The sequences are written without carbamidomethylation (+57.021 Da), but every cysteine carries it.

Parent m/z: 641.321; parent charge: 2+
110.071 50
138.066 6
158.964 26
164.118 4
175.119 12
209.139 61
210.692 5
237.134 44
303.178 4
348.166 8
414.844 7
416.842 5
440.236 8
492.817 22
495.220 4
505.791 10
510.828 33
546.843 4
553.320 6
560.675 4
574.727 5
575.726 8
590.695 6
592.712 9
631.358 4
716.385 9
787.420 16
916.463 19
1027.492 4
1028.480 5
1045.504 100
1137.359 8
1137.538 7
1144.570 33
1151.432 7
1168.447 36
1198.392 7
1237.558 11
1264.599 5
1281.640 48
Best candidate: HVEEAYIHQR
Confidence in the match: very high
Other contenders: none found
Modifications: none | Elemental formula: C56H84N18O17 | Bond coverage: 9 of 9 | Taxon: Candidatus Nitrosocaldus | Observed mass: 1280.627 Da
Peak identities:
110.07 → imm. H
175.12 → y1
209.14 → a2
237.13 → b2
303.18 → y2
348.17 → b3-H2O
440.24 → y3
495.22 → b4
553.32 → y4
716.39 → y5
787.42 → y6
916.46 → y7
1027.49 → y8-H2O
1028.48 → y8-NH3
1045.50 → y8
1144.57 → y9
1281.64 → prec

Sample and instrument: This one is from Candidatus Nitrosocaldus cavascurensis. The sample: material: cell membrane fraction; medium: freshwater medium with 1 mM ammonium chloride and 1 mM pyruvate; setting: bioreactor batch culture at 68 °C, pH 7.0; extract: n-dodecyl-beta-D-maltoside solubilized membrane proteins, blue-native PAGE gel bands. The digest was prepared with trypsin. Data acquired on Q Exactive HF. Peaks come from MaxQuant's processed lists, in which most multiply charged fragments are given as 1+.